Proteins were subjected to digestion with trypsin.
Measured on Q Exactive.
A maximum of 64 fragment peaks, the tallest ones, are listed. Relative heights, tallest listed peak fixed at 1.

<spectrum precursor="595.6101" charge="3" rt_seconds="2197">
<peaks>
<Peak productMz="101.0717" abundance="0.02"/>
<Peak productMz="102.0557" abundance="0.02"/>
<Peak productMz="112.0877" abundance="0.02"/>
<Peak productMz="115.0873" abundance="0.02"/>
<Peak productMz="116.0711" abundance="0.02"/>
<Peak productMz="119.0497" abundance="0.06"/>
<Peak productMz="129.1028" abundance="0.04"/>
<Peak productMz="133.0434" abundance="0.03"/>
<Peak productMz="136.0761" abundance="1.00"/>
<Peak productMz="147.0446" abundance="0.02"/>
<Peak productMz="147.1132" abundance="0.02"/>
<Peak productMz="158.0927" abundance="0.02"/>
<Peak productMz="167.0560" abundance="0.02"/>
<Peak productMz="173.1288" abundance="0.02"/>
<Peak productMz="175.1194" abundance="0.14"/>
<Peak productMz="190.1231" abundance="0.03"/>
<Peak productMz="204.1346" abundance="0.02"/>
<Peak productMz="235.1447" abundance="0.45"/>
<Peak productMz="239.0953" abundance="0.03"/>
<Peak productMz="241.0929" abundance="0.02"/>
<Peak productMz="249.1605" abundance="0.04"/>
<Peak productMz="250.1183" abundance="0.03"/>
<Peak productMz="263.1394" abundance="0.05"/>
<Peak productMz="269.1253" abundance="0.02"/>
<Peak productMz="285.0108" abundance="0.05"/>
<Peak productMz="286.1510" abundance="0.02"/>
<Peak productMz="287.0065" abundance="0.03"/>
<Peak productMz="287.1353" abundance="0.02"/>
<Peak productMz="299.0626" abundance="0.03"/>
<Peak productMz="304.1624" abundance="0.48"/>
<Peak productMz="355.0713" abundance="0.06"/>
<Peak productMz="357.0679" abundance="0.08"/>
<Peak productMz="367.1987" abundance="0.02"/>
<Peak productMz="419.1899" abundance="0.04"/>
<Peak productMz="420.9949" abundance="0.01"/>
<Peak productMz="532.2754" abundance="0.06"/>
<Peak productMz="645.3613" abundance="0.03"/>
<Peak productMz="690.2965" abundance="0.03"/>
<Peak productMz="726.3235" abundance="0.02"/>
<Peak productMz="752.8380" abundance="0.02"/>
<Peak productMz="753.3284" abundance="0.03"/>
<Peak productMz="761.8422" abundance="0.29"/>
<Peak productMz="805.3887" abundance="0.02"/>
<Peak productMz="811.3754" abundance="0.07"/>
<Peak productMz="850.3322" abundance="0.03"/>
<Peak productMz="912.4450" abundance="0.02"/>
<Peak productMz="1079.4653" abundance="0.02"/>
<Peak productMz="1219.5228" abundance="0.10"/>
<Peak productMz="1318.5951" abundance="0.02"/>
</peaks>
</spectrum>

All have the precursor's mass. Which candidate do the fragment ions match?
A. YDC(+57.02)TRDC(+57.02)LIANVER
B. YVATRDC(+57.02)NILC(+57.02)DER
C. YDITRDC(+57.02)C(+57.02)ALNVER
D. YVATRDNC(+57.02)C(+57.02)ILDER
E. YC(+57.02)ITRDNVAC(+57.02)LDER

D (YVATRDNC(+57.02)C(+57.02)ILDER).

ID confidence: 0.99
Fragment annotation:
- 136.0761: imm(Y)
- 304.1624: y2
- 235.1447: a2
- 761.8422: y12++
- 175.1194: y1
- 811.3754: y13++
- 532.2754: y4
- 263.1394: b2
- 419.1899: y3
- 645.3613: y5
- 753.3284: y12-NH3++
- 133.0434: imm(C(cam))
- 286.1510: y2-H2O
- 726.3235: y11++
- 287.1353: y2-NH3
- 102.0557: imm(E)
- 112.0877: imm(R-NH3)
- 158.0927: y1-NH3
- 805.3887: y6
- 1079.4653: y8
- 752.8380: y12-H2O++